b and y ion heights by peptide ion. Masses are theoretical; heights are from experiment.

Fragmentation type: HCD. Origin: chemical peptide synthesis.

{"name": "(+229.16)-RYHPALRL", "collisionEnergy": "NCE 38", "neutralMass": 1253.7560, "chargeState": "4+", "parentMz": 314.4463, "productMz": [193.639, 229.469, 275.171, 285.192, 288.203, 343.700, 386.271, 392.227, 401.287, 427.745, 472.324, 549.335, 569.377], "I": [74, 2, 8, 6, 65, 31, 21, 5, 39, 2, 100, 29, 11], "assignment": ["b1++", "b3+++", "b2++", "y5++", "y2", "b3++", "b1", "b4++", "y3", "b5++", "y4", "b2", "y5"]}

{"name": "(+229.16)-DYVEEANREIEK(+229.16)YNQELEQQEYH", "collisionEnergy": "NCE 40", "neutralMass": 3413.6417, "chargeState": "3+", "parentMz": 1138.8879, "productMz": [156.077, 319.140, 345.197, 448.183, 508.260, 576.241, 603.801, 607.329, 668.323, 736.371, 789.386, 833.342, 865.414, 936.451, 968.015, 1049.547, 1050.494, 1106.568, 1170.597, 1206.595, 1235.119, 1291.661, 1356.182, 1420.211, 1448.722, 1577.765], "I": [100, 26, 30, 5, 15, 2, 3, 10, 2, 10, 3, 1, 9, 4, 3, 2, 2, 4, 4, 1, 5, 2, 3, 2, 1, 2], "assignment": ["y1", "y2", "b1", "y3", "b2", "y4", "b8++", "b3", "b9++", "b4", "b11++", "y6", "b5", "b6", "b12++", "b13++", "b7", "b14++", "b15++", "b8", "b16++", "b17++", "b18++", "b19++", "b10", "b11"]}

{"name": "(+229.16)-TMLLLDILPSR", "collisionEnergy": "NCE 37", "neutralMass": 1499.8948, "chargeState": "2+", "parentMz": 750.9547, "productMz": [175.119, 262.151, 331.218, 359.204, 462.258, 472.288, 575.342, 585.372, 688.427, 700.399, 801.511, 813.483, 916.538, 926.567, 1029.622, 1039.651, 1142.706, 1170.692, 1326.790], "I": [22, 1, 24, 24, 28, 10, 35, 100, 35, 12, 14, 13, 99, 16, 23, 14, 12, 18, 4], "assignment": ["y1", "y2", "b1", "y3", "b2", "y4", "b3", "y5", "b4", "y6", "b5", "y7", "b6", "y8", "b7", "y9", "b8", "y10", "b10"]}

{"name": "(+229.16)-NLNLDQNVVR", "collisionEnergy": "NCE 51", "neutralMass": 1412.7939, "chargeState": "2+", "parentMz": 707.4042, "productMz": [175.119, 274.187, 344.213, 373.256, 457.297, 487.299, 571.340, 615.357, 684.424, 730.384, 799.451, 927.510], "I": [70, 11, 100, 5, 46, 4, 67, 13, 8, 2, 26, 2], "assignment": ["y1", "y2", "b1", "y3", "b2", "y4", "b3", "y5", "b4", "y6", "b5", "b6"]}

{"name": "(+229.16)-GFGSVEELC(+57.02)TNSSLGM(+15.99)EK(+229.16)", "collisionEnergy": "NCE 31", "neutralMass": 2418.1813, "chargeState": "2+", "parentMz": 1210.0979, "productMz": [287.192, 376.276, 434.260, 505.318, 578.314, 677.382, 709.375, 806.425, 822.459, 935.467, 1048.551, 1110.566, 1208.582, 1309.630, 1371.645, 1423.672, 1484.729, 1510.704, 1710.821, 1742.814], "I": [22, 100, 33, 33, 44, 44, 56, 67, 22, 89, 78, 11, 56, 11, 44, 22, 22, 22, 11, 11], "assignment": ["b1", "y1", "b2", "y2", "b4", "b5", "y4", "b6", "y5", "b7", "b8", "y8", "b9", "b10", "y10", "b11", "y11", "b12", "b14", "y13"]}

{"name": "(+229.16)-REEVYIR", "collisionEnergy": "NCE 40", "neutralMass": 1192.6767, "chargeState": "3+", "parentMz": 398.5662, "productMz": [175.119, 193.639, 258.161, 288.203, 322.682, 372.216, 386.271, 451.266, 453.748, 515.314, 550.335, 644.357, 679.377, 743.425, 808.420, 906.488], "I": [100, 10, 6, 20, 58, 10, 3, 39, 7, 1, 16, 10, 6, 5, 8, 1], "assignment": ["y1", "b1++", "b2++", "y2", "b3++", "b4++", "b1", "y3", "b5++", "b2", "y4", "b3", "y5", "b4", "y6", "b5"]}

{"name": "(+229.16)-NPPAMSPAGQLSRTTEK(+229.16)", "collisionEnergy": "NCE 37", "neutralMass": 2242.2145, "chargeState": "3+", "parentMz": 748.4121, "productMz": [344.213, 376.276, 441.266, 505.318, 606.366, 609.356, 624.859, 660.378, 707.414, 708.904, 740.396, 752.420, 768.911, 817.940, 819.435, 827.428, 853.459, 901.985, 934.480, 950.512, 995.518, 1052.540, 1063.631, 1180.598, 1248.711, 1416.801, 1503.833, 1634.873, 1705.910, 1802.963], "I": [100, 21, 10, 7, 8, 9, 3, 2, 13, 22, 10, 14, 2, 13, 1, 15, 15, 46, 6, 100, 2, 3, 2, 2, 2, 11, 5, 2, 2, 3], "assignment": ["b1", "y1", "b2", "y2", "y3", "b4", "y9++", "y10++", "y4", "y11++", "b5", "y12++", "b13++", "y13++", "b14++", "b6", "y14++", "y15++", "b16++", "y16++", "b8", "b9", "y7", "b10", "y9", "y11", "y12", "y13", "y14", "y15"]}

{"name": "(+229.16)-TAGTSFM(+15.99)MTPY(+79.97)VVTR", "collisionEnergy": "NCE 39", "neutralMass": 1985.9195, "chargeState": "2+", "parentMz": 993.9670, "productMz": [175.119, 276.167, 331.218, 375.235, 402.255, 459.276, 474.303, 560.324, 597.258, 647.356, 794.425, 814.386, 915.434, 941.460, 1046.474, 1072.500, 1173.548], "I": [100, 44, 85, 20, 47, 35, 11, 31, 1, 37, 33, 52, 15, 3, 3, 4, 3], "assignment": ["y1", "y2", "b1", "y3", "b2", "b3", "y4", "b4", "y9++", "b5", "b6", "y6", "y7", "b7", "y8", "b8", "b9"]}

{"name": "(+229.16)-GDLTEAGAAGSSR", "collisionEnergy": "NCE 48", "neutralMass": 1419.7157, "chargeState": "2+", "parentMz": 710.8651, "productMz": [175.119, 262.151, 287.192, 349.183, 402.219, 406.204, 477.242, 515.303, 548.279, 605.300, 616.350, 676.337, 745.393, 805.380, 816.430, 873.452, 906.428, 944.489, 1015.526, 1019.512, 1134.539], "I": [44, 9, 12, 4, 100, 9, 9, 23, 5, 8, 21, 18, 38, 5, 11, 22, 4, 6, 1, 10, 1], "assignment": ["y1", "y2", "b1", "y3", "b2", "y4", "y5", "b3", "y6", "y7", "b4", "y8", "b5", "y9", "b6", "b7", "y10", "b8", "b9", "y11", "y12"]}

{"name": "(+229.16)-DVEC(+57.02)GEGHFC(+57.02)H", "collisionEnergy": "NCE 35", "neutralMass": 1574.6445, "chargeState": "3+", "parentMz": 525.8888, "productMz": [156.077, 300.621, 316.107, 329.132, 345.197, 422.164, 444.266, 463.176, 502.179, 557.245, 573.308, 600.235, 630.779, 657.256, 710.795, 733.339, 790.360, 843.320, 919.403, 976.424, 1003.351], "I": [100, 10, 11, 9, 21, 2, 29, 15, 6, 12, 37, 4, 3, 13, 2, 7, 13, 5, 7, 10, 2], "assignment": ["y1", "y4++", "y2", "y5++", "b1", "y7++", "b2", "y3", "y8++", "b8++", "b3", "y4", "b9++", "y5", "b10++", "b4", "b5", "y7", "b6", "b7", "y8"]}

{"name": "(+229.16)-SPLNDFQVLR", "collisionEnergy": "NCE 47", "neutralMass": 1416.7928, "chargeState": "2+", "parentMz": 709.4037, "productMz": [175.119, 288.203, 317.202, 387.271, 414.255, 515.330, 527.339, 641.382, 662.398, 756.409, 777.425, 891.468, 903.477, 1004.552, 1031.536, 1101.605], "I": [92, 18, 65, 9, 5, 7, 33, 19, 67, 100, 4, 6, 14, 7, 7, 11], "assignment": ["y1", "y2", "b1", "y3", "b2", "y4", "b3", "b4", "y5", "b5", "y6", "y7", "b6", "y8", "b7", "y9"]}

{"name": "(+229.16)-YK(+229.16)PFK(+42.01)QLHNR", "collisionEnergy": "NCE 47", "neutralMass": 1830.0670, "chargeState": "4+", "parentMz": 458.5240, "productMz": [175.119, 213.614, 289.162, 334.185, 361.202, 375.749, 393.234, 424.276, 426.221, 497.810, 539.305, 582.863, 646.892, 667.363, 750.491, 837.469, 984.537, 994.613, 1081.590], "I": [60, 23, 48, 5, 3, 100, 40, 7, 63, 33, 30, 11, 2, 13, 10, 9, 3, 2, 4], "assignment": ["y1", "y3++", "y2", "y5++", "y8+++", "b2++", "b1", "b3++", "y3", "b4++", "y4", "b5++", "b6++", "y5", "b2", "y6", "y7", "b4", "y8"]}